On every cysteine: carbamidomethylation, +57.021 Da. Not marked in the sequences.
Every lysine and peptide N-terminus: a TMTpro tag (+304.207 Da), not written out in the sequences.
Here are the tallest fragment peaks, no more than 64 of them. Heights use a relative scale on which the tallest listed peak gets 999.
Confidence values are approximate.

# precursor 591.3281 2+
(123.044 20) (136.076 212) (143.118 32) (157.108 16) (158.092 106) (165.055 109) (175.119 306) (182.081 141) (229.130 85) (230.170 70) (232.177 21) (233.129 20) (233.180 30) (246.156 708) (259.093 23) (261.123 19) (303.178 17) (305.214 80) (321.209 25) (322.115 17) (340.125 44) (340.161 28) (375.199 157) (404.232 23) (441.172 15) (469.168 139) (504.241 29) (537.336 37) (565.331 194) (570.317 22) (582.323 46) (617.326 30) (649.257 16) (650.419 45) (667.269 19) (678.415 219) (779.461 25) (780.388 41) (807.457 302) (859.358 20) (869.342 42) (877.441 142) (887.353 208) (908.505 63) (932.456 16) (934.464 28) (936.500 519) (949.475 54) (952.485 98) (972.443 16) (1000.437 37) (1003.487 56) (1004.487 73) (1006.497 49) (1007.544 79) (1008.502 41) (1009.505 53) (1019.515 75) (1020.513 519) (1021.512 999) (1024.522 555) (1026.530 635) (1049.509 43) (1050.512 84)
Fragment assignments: y1 175.119, y2 246.156, y3 375.199, y4 504.241, y5 617.326, y6 780.388, b2 565.331, b3 678.415, b4 807.457, b5 936.500, b6 1007.544, y1-H2O 157.108, y1-NH3 158.092, y2-NH3 229.130, a2 537.336, a3 650.419, a4 779.461, a5 908.505, prec-H2O++ 582.323, immonium Y 136.076, cleaved tag 305.214
Proposed sequence: PYIEEAR (very high, 99%)
Mods: only the fixed ones; Theoretical neutral mass: 1180.6413 Da; Precursor error: +0.3 ppm; Matched intensity: 41%; From protein: Carboxymethylenebutenolidase homolog (Cmbl, Q8R1G2); Position in protein: 228-234; Measured neutral mass: 1180.642 Da

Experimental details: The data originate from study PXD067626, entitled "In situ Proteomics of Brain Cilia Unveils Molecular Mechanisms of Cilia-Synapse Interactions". The sample was sourced from Mus musculus. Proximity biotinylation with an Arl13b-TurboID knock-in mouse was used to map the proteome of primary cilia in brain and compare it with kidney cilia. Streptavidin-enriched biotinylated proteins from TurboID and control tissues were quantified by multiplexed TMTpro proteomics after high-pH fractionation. Experimental condition: extract: streptavidin-enriched biotinylated proteins; fraction: fraction 2. The proteins were cleaved with trypsin. Fragmentation was done with HCD.